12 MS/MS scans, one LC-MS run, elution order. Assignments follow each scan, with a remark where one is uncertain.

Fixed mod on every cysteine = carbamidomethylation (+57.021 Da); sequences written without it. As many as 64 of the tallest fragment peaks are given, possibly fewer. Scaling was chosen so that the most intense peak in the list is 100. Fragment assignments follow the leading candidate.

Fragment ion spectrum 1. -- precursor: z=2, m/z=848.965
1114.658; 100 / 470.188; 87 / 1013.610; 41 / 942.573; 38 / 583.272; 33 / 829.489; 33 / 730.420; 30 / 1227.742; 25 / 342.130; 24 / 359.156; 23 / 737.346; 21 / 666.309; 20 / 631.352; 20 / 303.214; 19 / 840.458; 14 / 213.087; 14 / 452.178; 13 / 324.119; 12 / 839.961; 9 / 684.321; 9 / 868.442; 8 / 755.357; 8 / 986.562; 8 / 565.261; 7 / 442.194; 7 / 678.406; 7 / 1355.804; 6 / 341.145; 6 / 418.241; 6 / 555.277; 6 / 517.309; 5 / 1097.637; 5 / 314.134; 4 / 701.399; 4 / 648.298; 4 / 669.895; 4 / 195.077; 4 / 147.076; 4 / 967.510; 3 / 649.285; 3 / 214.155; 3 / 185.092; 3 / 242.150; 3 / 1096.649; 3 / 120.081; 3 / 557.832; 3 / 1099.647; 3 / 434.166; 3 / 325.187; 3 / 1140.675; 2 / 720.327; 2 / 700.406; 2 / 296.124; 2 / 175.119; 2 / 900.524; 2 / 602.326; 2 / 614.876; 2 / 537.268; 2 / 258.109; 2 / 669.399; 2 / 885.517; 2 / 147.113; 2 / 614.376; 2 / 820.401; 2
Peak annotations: y_1+ +K (147.11), y_2+ +R (303.21), y_3+ +D (418.24), y_4+ +V (517.31), y_5+ +N (631.35), y_6+ +V (730.42), y_7+ +V (829.49), y_8+ +L (942.57), y_9+ +A (1013.61), y_10+ +T (1114.66), y_10++ (557.83), y_11+ +I (1227.74), y_11++ (614.38), y_12+ +Q (1355.80), y_12++ (678.41), b_2+ +[Delta:H(2)C(2)]-EG (213.09), b_3+ +E (342.13), b_4+ +Q (470.19), b_5+ +I (583.27), b_6+ +T (684.32), b_7+ +A (755.36), b_8+ +L (868.44), b_9+ +V (967.51), y_10-H2O+ (1096.65), y_10-NH3+ (1097.64), y_12-H2O++ (669.40), y_12-NH3++ (669.90), b_2-H2O+ (195.08), b_3-H2O+ (324.12), b_4-H2O+ (452.18), b_5-H2O+ (565.26), b_6-H2O+ (666.31), b_7-H2O+ (737.35), a_2+ (185.09), a_3+ (314.13), a_4+ (442.19), a_5+ (555.28), prec-H2O++ (839.96), prec-NH3++ (840.46), int(QI-CO) (214.16), int(QI) (242.15), int(EQ) (258.11), y_11++ 13C (614.88)
Best candidate: [Delta:H(2)C(2)]-EGEQITALVVNVDRK (fairly confident)
Modified residues: an acetaldehyde adduct on the N-terminus | Matched intensity: 89% | Measured neutral mass: 1695.915 Da | Stretches of unproven order: E1-G2

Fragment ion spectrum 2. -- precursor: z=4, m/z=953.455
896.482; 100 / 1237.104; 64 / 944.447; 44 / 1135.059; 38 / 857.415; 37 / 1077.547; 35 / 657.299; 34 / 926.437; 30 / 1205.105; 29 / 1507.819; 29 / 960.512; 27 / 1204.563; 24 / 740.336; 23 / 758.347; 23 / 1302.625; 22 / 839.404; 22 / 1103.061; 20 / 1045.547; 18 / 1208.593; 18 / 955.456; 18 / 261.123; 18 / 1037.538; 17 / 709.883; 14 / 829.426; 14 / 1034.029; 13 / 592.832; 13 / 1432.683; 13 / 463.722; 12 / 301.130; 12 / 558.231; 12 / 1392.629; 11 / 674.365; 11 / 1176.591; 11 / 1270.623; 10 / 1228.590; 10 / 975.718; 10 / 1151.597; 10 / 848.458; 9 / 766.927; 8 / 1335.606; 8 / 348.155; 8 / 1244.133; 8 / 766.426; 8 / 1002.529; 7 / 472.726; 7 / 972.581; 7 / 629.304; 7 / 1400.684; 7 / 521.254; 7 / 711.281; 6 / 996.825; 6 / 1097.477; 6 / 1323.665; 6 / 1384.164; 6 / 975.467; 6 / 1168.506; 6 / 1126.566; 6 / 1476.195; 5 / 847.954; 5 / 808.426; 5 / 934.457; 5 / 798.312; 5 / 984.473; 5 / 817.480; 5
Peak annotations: y_8+ (972.58), y_10++ +PD (592.83), y_11++ +Y (674.37), y_12++ +A (709.88), y_13++ +L (766.43), y_14++ +Y (847.95), y_15++ +P (896.48), y_16++ +Q (960.51), y_17++ +M[Oxidation] (1034.03), y_18++ +S (1077.55), y_19++ +D (1135.06), y_20++ +F (1208.59), y_21++ +G (1237.10), y_22++ +M (1302.63), y_23++ +Y (1384.16), y_24++ +P (1432.68), y_24+++ (955.46), y_25++ +S (1476.20), y_25+++ (984.47), b_2+ +YH (301.13), b_5+ +ADA (558.23), b_6+ +V (657.30), b_7+ +T (758.35), b_8+ +V (857.42), b_9+ +S (944.45), b_9++ (472.73), b_10++ +P (521.25), b_11+ +Y (1204.56), b_12+ +M (1335.61), b_13+ +G (1392.63), y_18-CH4SO++ (1045.55), y_19-CH4SO++ (1103.06), y_20-CH4SO++ (1176.59), y_21-CH4SO++ (1205.11), y_21-NH3++ (1228.59), y_22-CH4SO++ (1270.62), y_24-CH4SO++ (1400.68), b_7-H2O+ (740.34), b_8-H2O+ (839.40), b_9-H2O+ (926.44), b_9-H2O++ (463.72), a_6+ (629.30), a_8+ (829.43), int(PY) (261.12), int(SPY) (348.16), int(PYMGFD) (711.28), y_13++ 13C (766.93), y_14++ 13C (848.46)
Best candidate: YHADAVTVSPYMGFDSM[Oxidation]QPYLAYPDRGVIVLCR picked at isotope +3 (confident)
Modified residues: oxidation on M17 | Molecular formula: C171H255N43O50S3 | Matched intensity: 87% | Measured neutral mass: 3809.791 Da (M+3 peak) | Stretches of unproven order: Y1-H2, A3-A5, P24-D25, R26-R33

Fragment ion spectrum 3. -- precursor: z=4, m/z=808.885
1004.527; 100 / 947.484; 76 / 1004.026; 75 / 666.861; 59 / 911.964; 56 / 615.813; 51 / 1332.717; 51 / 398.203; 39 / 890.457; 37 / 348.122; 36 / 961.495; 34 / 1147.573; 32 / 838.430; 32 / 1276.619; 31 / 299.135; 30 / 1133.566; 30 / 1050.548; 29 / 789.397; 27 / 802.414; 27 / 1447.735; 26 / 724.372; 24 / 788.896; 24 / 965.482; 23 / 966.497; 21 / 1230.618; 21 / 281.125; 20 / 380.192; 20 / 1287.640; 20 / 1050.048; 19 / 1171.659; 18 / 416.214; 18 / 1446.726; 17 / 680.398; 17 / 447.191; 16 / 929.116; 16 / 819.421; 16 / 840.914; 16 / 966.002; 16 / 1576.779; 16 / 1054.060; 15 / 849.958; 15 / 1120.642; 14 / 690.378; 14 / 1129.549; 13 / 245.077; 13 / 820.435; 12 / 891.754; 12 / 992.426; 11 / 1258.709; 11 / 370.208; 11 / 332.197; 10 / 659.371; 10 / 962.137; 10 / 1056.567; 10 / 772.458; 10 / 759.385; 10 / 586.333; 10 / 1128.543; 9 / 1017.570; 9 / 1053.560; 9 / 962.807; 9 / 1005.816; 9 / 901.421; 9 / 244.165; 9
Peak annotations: y_6+ (690.38), y_7+ +E (819.42), y_8+ +A (890.46), y_9+ +A (961.50), y_10+ +W (1147.57), y_11+ +E (1276.62), y_13+ +GI (1446.73), y_14++ +A (759.39), y_15++ +Y (840.91), y_24+++ (929.12), y_25+++ +V (962.14), y_26+++ +M (1005.82), b_3+ +TDM (348.12), b_4+ +V (447.19), y_13+ 13C (1447.74)
Best candidate: TDMVIFREN[Deamidated]SEDIYAGIEWAAESEQAKK picked at isotope +1 (fairly confident)
Modified residues: deamidation on N9 | Molecular formula: C141H215N35O50S | Matched intensity: 21% | Measured neutral mass: 3231.511 Da (M+1 peak) | Stretches of unproven order: T1-D2, I5-I13, G16-I17, S23-K28

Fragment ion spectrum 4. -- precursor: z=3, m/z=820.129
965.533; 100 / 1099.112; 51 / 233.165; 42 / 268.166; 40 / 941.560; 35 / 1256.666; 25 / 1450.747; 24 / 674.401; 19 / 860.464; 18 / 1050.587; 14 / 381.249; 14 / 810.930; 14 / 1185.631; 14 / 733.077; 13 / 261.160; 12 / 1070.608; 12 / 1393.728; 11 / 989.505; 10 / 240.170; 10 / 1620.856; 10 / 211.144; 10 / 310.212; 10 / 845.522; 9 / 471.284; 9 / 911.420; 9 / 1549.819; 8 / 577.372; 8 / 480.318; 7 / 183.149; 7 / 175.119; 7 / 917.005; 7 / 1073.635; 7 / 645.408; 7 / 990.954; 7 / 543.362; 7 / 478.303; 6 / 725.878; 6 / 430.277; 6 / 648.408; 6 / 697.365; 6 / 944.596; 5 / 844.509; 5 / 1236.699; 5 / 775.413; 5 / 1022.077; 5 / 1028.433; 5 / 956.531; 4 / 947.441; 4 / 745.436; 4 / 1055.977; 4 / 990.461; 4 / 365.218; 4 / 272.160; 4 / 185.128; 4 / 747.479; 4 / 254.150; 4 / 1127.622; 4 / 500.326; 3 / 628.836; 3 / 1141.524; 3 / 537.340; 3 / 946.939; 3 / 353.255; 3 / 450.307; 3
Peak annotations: y_1+ +R (175.12), y_4+ +AAL (430.28), y_5+ +L (543.36), y_6+ +M (674.40), y_8+ +GI (844.51), y_9+ +P (941.56), y_9++ (471.28), y_10+ +E (1070.61), y_11+ +D (1185.63), y_12+ +A (1256.67), y_12++ (628.84), y_13+ +H (1393.73), y_13++ (697.37), y_14+ +G (1450.75), y_14++ (725.88), y_15+ +V (1549.82), y_15++ (775.41), y_16+ +A (1620.86), y_16++ (810.93), y_17++ +V (860.46), y_18++ +L (917.01), y_19++ +P (965.53), y_20++ +L (1022.08), y_21++ +G (1050.59), y_22++ +P (1099.11), y_22+++ (733.08), b_2+ +LF (261.16), y_19-H2O++ (956.53), a_2+ (233.17), int(LP-CO) (183.15), int(LA) (185.13), int(LP) (211.14), int(PGL) (268.17), int(PLV) (310.21), int(PGLP) (365.22), int(GLPL) (381.25), int(PGLPL) (478.30), int(PLVAV) (480.32), int(PLVAVG) (537.34), int(PGLPLV) (577.37)
Best candidate: LFPGLPLVAVGHADEPGIMLAALR picked at isotope +1 (confident)
Modified residues: none | Molecular formula: C114H185N29O29S | Matched intensity: 83% | Measured neutral mass: 2457.365 Da (M+1 peak) | Stretches of unproven order: L1-F2, G17-I18, A21-L23

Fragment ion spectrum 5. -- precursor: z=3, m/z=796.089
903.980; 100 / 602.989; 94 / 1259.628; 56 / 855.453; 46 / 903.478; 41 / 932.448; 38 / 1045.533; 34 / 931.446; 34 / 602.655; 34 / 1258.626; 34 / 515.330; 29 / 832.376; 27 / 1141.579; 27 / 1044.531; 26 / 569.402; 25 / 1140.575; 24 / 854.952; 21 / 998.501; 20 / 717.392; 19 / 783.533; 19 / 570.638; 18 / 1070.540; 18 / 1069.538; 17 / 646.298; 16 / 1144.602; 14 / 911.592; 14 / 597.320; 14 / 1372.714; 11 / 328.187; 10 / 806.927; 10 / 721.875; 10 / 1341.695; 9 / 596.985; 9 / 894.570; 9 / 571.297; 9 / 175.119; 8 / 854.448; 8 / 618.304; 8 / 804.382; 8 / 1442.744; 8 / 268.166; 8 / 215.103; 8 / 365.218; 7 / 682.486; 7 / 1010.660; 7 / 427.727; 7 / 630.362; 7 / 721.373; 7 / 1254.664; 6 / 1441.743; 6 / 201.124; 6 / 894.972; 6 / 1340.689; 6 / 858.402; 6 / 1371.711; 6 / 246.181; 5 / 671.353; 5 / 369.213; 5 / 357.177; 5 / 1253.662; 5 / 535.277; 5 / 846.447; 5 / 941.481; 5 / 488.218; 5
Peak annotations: y_2+ +VK (246.18), y_5+ +PLI (569.40), y_6+ +L (682.49), y_7+ +T (783.53), y_8+ +Q (911.59), y_9+ +V (1010.66), b_3+ +LEN (357.18), b_4+ +M (488.22), b_7+ +LEQ (858.40), y_8-NH3+ (894.57)
Best candidate: LENMLEQMAEGEVQTLPLIVK picked at isotope +1 (fairly confident)
Modified residues: none | Molecular formula: C104H177N25O34S2 | Matched intensity: 9% | Measured neutral mass: 2385.245 Da (M+1 peak) | Stretches of unproven order: L1-N3, L5-Q7, M8-E12, P17-I19, V20-K21

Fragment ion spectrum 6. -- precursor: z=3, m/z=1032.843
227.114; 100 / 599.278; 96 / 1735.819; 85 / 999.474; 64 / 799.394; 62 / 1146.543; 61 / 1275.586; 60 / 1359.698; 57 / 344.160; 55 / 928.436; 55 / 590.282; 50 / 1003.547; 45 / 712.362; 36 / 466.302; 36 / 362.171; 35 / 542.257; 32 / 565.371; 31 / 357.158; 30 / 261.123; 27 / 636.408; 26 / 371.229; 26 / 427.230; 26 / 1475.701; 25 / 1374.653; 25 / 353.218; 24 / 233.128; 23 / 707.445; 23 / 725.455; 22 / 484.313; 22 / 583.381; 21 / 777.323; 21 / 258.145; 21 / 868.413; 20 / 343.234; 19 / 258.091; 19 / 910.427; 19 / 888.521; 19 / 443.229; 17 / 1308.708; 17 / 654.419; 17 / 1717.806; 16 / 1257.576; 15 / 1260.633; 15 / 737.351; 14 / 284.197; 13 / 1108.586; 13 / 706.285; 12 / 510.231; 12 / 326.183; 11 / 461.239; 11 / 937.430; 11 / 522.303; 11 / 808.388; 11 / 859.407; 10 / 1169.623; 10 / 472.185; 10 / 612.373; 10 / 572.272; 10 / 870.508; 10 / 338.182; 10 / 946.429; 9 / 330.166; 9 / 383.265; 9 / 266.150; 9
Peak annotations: y_2+ +HA (227.11), y_3+ +V (326.18), y_4+ +T (427.23), y_5+ +D (542.26), y_6+ +G (599.28), y_7+ +L (712.36), y_8+ +S (799.39), y_9+ +E (928.44), y_10+ +A (999.47), y_11+ +F (1146.54), y_12+ +E (1275.59), y_13+ +V (1374.65), y_14+ +T (1475.70), y_16+ +PY (1735.82), y_16++ (868.41), b_3+ +SIG (258.15), b_4+ +I (371.23), b_5+ +L (484.31), b_6+ +V (583.38), b_7+ +A (654.42), b_8+ +A (725.46), b_9+ +Y (888.52), b_10+ +D (1003.55), b_12+ +PC (1260.63), b_13+ +V (1359.70), y_9-H2O+ (910.43), y_12-H2O+ (1257.58), y_16-H2O+ (1717.81), y_16-H2O++ (859.41), b_4-H2O+ (353.22), b_5-H2O+ (466.30), b_6-H2O+ (565.37), b_7-H2O+ (636.41), b_8-H2O+ (707.45), b_9-H2O+ (870.51), a_4+ (343.23), int(PY-CO) (233.13), int(PC) (258.09), int(PY) (261.12), int(IGI) (284.20), int(TVE) (330.17), int(TVH) (338.18), int(PYT-H2O) (344.16), int(PCV) (357.16), int(PYT) (362.17), int(GILV) (383.27), int(VPYT) (461.24), int(DPCV) (472.19), int(PYTVE) (590.28), int(PYTVEF) (737.35)
Best candidate: SIGILVAAYDPCVPYTVEFAESLGDTVHA picked at isotope +2 (confident)
Modified residues: only the fixed ones | Molecular formula: C140H212N32O45S | Matched intensity: 90% | Measured neutral mass: 3095.507 Da (M+2 peak) | Stretches of unproven order: S1-G3, P11-C12, P14-Y15, H28-A29

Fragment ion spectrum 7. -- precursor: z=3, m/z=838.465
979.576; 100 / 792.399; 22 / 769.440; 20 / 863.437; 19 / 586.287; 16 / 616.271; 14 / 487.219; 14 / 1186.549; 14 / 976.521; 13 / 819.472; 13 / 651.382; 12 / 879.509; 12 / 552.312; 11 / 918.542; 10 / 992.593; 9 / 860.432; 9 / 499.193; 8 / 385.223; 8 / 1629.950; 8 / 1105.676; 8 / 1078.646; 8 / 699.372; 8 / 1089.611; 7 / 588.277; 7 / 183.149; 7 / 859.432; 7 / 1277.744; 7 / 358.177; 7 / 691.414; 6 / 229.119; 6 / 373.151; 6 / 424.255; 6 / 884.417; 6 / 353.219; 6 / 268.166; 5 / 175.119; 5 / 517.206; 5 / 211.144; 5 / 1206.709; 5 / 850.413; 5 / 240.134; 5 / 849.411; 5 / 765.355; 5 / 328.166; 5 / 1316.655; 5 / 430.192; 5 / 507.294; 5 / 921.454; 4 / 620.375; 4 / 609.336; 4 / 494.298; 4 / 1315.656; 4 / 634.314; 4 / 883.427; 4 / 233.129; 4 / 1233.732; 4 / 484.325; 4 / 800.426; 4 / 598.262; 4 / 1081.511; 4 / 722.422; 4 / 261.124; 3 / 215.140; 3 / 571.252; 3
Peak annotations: y_1+ +R (175.12), y_4+ +PVL (484.33), y_7+ +PGM (769.44), y_7++ (385.22), y_9+ +PL (979.58), y_10+ +V (1078.65), y_11+ +Q (1206.71), y_12+ +A (1277.74), y_16+ (1629.95), b_3+ +DAW (373.15), b_5+ +SG (517.21), b_6+ +V (616.27), b_9+ +PAV (883.43), b_5-H2O+ (499.19), b_6-H2O+ (598.26), a_6+ (588.28), int(PAA) (240.13), int(VPA) (268.17), int(PAAL) (353.22), int(PAALA) (424.26), int(PAVPAA) (507.29), int(PAALAQ) (552.31)
Best candidate: DAWSGVPAVPAALAQVPLPGMPVLR picked at isotope +1 (fairly confident)
Modified residues: none | Molecular formula: C116H186N30O30S | Matched intensity: 45% | Measured neutral mass: 2512.373 Da (M+1 peak) | Stretches of unproven order: D1-W3, S4-G5, P7-V9, P10-L13, P17-L18, P19-M21, P22-L24

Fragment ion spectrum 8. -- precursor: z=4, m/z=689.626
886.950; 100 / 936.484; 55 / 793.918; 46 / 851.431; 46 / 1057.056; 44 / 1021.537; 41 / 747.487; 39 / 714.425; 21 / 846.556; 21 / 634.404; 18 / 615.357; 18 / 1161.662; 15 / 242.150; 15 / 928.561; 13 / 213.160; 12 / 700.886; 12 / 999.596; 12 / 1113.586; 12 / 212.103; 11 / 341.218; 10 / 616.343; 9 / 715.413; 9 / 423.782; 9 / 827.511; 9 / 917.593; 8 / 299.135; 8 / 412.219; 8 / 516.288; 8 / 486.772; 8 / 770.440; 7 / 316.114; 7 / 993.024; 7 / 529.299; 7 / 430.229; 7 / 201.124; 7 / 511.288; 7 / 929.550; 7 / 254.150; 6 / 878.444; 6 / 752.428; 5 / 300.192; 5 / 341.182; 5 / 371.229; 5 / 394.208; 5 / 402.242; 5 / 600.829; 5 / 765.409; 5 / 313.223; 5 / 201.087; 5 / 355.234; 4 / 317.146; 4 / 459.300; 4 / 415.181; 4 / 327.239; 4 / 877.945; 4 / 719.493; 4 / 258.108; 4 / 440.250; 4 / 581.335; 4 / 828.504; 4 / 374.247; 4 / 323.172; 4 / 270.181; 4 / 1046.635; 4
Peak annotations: y_7++ (486.77), y_9++ +ID (600.83), y_11++ +TV (700.89), y_12++ +E (765.41), y_13++ +G (793.92), y_14++ +D (851.43), y_15++ +A (886.95), y_16++ +V (936.48), y_17++ +L (993.02), y_18++ +G (1021.54), y_19++ +A (1057.06), b_4+ (317.15), b_5+ +L (430.23), b_6+ +V (529.30), b_9+ +IAG (770.44), y_15-H2O++ (877.95), y_15-NH3++ (878.44), b_3-H2O+ (212.10), b_4-H2O+ (299.14), b_5-H2O+ (412.22), b_6-H2O+ (511.29), b_9-H2O+ (752.43), int(SL) (201.12), int(LV) (213.16), int(IAG) (242.15), int(GLV) (270.18), int(SLV) (300.19), int(VIAG) (341.22), int(IAGL) (355.23), int(ASLV) (371.23)
Best candidate: ASASLVIAGLVADGETVIDRIYHLDR picked at isotope +1 (confident)
Modified residues: none | Molecular formula: C121H200N34O39 | Matched intensity: 62% | Measured neutral mass: 2754.475 Da (M+1 peak) | Stretches of unproven order: A1-S4, T16-V17, I18-D19, R20-R26

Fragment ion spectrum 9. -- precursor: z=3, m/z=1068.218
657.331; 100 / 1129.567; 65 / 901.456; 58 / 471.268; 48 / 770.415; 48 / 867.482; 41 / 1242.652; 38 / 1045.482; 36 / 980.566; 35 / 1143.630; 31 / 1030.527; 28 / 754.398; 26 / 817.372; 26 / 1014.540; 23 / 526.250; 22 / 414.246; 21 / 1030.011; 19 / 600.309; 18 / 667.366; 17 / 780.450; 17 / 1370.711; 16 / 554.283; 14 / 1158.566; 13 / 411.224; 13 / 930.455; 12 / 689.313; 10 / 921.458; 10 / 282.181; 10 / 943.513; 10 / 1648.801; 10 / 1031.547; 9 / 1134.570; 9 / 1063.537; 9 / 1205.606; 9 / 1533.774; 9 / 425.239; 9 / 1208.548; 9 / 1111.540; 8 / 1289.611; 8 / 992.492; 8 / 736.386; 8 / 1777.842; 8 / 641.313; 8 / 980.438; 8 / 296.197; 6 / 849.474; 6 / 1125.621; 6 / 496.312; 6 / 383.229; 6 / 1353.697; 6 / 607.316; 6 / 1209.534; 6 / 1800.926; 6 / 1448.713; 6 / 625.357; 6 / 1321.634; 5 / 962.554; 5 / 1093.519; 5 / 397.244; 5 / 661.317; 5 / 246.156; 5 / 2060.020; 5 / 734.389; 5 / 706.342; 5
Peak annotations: y_2+ +AR (246.16), y_4+ +PA (414.25), y_5+ +G (471.27), y_6+ +E (600.31), y_7+ +G (657.33), y_8+ +I (770.42), y_9+ +M (901.46), y_10+ +I (1014.54), y_11+ +D (1129.57), y_12+ +I (1242.65), y_13+ +Q (1370.71), y_14+ +Y (1533.77), y_15+ +D (1648.80), y_16+ +E (1777.84), y_19++ +PAL (1030.01), y_20++ +Y (1111.54), b_4+ (397.24), b_5+ +V (496.31), b_6+ +E (625.36), b_7+ +E (754.40), b_8+ +I (867.48), b_9+ +L (980.57), b_10+ +Y (1143.63), b_7-H2O+ (736.39), b_8-H2O+ (849.47), b_9-H2O+ (962.55), b_10-H2O+ (1125.62), int(PAL) (282.18), int(PVV) (296.20), int(SPVV) (383.23), int(PALE) (411.22), int(PVVE) (425.24), int(PALED) (526.25), int(PVVEE) (554.28), int(PVVEEI) (667.37), int(PALEDY) (689.31)
Best candidate: LSPVVEEILYPALEDYQIDIMIGEGPAAR picked at isotope +1 (confident)
Modified residues: none | Molecular formula: C145H229N33O46S | Matched intensity: 73% | Measured neutral mass: 3201.632 Da (M+1 peak) | Stretches of unproven order: L1-V4, P11-L13, P26-A27, A28-R29

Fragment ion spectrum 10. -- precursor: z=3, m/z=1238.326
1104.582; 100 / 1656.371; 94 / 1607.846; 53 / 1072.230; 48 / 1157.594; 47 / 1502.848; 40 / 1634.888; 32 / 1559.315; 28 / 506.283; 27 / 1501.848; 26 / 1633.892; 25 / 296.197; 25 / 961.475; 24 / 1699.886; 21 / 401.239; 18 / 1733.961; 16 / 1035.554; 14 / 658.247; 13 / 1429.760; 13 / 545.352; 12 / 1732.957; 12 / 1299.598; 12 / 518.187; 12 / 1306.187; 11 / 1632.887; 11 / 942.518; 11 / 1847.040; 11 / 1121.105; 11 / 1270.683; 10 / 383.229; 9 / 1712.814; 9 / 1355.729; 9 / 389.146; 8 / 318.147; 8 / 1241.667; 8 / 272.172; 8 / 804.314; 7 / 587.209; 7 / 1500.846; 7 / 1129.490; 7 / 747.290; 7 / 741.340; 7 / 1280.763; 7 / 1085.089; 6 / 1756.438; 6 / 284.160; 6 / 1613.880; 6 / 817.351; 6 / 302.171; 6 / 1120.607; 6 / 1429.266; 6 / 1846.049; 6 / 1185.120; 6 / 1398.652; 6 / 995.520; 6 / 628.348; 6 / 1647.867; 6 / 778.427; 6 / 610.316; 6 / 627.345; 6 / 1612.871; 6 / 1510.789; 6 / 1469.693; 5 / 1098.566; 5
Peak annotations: y_4+ (545.35), y_14++ (778.43), y_18++ (942.52), y_19++ +W (1035.55), y_20++ +V (1085.09), y_21++ +A (1120.61), y_22++ +E (1185.12), y_23++ +L (1241.67), y_24++ +E (1306.19), y_25++ +V (1355.73), y_26++ +F (1429.27), y_27++ +Y (1510.79), y_28++ +P (1559.32), y_29++ +P (1607.85), y_30++ +P (1656.37), y_31++ +S (1699.89), y_32++ +L (1756.44), b_4+ (401.24), y_30-NH3++ (1647.87), b_3-H2O+ (296.20), b_4-H2O+ (383.23), int(TLS-H2O) (284.16), int(TLS) (302.17), y_21++ 13C (1121.11), y_26++ 13C (1429.76)
Best candidate: VTLSPPPYFVELEAVWGTGLPASVEAEVLDTIRR picked at isotope +1 (confident)
Modified residues: none | Molecular formula: C171H267N41O51 | Matched intensity: 39% | Measured neutral mass: 3711.956 Da (M+1 peak) | Stretches of unproven order: V1-T2, G17-L20, P21-D30, T31-R34

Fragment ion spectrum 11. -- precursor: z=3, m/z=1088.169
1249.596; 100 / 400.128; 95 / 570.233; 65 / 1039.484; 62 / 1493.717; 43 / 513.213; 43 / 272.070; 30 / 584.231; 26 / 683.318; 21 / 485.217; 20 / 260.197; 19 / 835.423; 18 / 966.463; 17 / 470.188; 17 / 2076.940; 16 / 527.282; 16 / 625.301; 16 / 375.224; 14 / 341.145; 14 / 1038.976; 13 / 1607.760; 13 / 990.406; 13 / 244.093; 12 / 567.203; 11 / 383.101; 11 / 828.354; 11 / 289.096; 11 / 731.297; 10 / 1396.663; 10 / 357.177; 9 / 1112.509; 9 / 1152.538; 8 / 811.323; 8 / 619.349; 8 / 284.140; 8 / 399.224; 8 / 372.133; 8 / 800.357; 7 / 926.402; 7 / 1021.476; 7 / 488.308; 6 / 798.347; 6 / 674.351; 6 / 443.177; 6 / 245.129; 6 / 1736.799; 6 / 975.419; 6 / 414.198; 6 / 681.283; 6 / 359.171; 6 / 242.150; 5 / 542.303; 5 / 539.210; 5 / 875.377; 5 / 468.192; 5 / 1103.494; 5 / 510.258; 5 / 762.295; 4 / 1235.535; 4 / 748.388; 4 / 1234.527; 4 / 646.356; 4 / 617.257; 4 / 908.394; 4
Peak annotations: y_2+ +LK (260.20), y_3+ +D (375.22), y_4+ +I (488.31), y_5+ +M (619.35), y_6+ +E (748.39), y_7+ +S (835.42), y_8+ +M (966.46), y_9+ +W (1152.54), y_10+ +P (1249.60), y_10++ (625.30), y_11+ +F (1396.66), y_12+ +P (1493.72), y_13+ +N (1607.76), y_14+ +E (1736.80), y_17+ +PNE (2076.94), y_17++ (1038.98), y_18++ +F (1112.51), b_2+ +CQ (289.10), b_3+ +Q[Ammonia-loss] (400.13), b_4+ +I (513.21), b_5+ +G (570.23), b_6+ +L (683.32), b_7+ +D (798.35), b_8+ +Q (926.40), b_9+ +L (1039.48), y_18-H2O++ (1103.49), b_2-NH3+ (272.07), b_3-NH3+ (383.10), b_8-H2O+ (908.39), b_9-H2O+ (1021.48), a_3+ (372.13), a_4+ (485.22), int(QL) (242.15), int(DQ) (244.09), int(FP) (245.13), int(PW) (284.14), int(PNE) (341.15), int(LDQ) (357.18), int(FPN) (359.17), int(IGLD) (399.22), int(GLDQ) (414.20), int(PNEE) (470.19), int(PNEEN) (584.23), int(PNEENP) (681.28), int(PWMSEM) (762.30)
Best candidate: CQQ[Ammonia-loss]IGLDQLFPNEENPFPWMSEMIDLK (tentative); else CQ[Ammonia-loss]QIGLDQLFPNEENPFPWMSEMIDLK (doubtful)
Same sequence; the site is what is uncertain.
Measured neutral mass: 3261.485 Da

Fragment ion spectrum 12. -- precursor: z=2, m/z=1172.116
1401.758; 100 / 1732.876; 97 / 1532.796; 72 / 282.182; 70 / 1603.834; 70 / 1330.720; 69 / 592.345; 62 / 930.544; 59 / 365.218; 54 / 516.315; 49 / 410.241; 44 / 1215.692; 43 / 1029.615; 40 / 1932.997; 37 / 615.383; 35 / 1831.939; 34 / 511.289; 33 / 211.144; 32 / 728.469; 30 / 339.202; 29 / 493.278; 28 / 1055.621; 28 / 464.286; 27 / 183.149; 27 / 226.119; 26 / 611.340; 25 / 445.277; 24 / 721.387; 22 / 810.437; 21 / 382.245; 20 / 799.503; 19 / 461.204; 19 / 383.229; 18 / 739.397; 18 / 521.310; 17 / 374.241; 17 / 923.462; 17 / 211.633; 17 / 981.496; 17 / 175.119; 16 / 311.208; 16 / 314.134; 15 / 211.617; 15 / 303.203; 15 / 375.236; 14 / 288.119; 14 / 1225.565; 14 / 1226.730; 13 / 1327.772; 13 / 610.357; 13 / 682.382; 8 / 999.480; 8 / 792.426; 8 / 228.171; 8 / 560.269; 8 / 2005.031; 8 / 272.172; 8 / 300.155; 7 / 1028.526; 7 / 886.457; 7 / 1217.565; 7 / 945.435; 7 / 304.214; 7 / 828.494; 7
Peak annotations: y_3+ +GVK (303.20), y_4+ +A (374.24), y_5+ +A (445.28), y_6+ +A (516.32), y_7+ +V (615.38), y_8+ +L (728.47), y_9+ +A (799.50), y_10+ +M (930.54), y_11+ +V (1029.62), y_12+ +W (1215.69), y_13+ +D (1330.72), y_14+ +A (1401.76), y_15+ +M (1532.80), y_16+ +A (1603.83), y_17+ +E (1732.88), y_18+ +V (1831.94), y_19+ +T (1933.00), b_3+ +GAP (226.12), b_4+ +L (339.20), b_5+ +A (410.24), b_6+ +T (511.29), b_7+ +V (610.36), b_8+ +E (739.40), b_9+ +A (810.44), y_2-H2O+ (228.17), b_6-H2O+ (493.28), b_7-H2O+ (592.35), b_8-H2O+ (721.39), b_9-H2O+ (792.43), b_10-H2O+ (923.46), a_4+ (311.21), a_5+ (382.25), int(PL-CO) (183.15), int(PL) (211.14), int(APL) (282.18), int(VEA) (300.16), int(PLAT) (383.23), int(PLATVE) (611.34)
Best candidate: GAPLATVEAMADWVMALVAAAGVK picked at isotope +1 (confident)
Modified residues: none | Molecular formula: C105H172N26O30S2 | Matched intensity: 78% | Measured neutral mass: 2342.217 Da (M+1 peak) | Stretches of unproven order: G1-P3, G22-K24

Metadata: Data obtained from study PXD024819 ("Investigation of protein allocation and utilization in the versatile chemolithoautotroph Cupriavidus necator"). Sample species: Cupriavidus necator H16. The study asks how the chemolithoautotroph Cupriavidus necator H16 allocates its proteome across growth conditions. Cells were grown in chemostats limited by fructose, formate, succinate or ammonium, with the dilution (growth) rate raised stepwise from 0.05 to 0.25 per hour. Steady-state proteomes were quantified label-free and used to constrain a resource balance analysis model. Conditions of this sample: strain: H16 (DSM 428); genome: GCA_000009285.2; material: whole cells; setting: chemostat steady state; medium: minimal medium, ammonium limitation (fructose carbon source); dilution rate: 0.20 per hour. Proteins were subjected to digestion with trypsin. The measurements used Q Exactive HF as the mass spectrometer and HCD for fragmentation.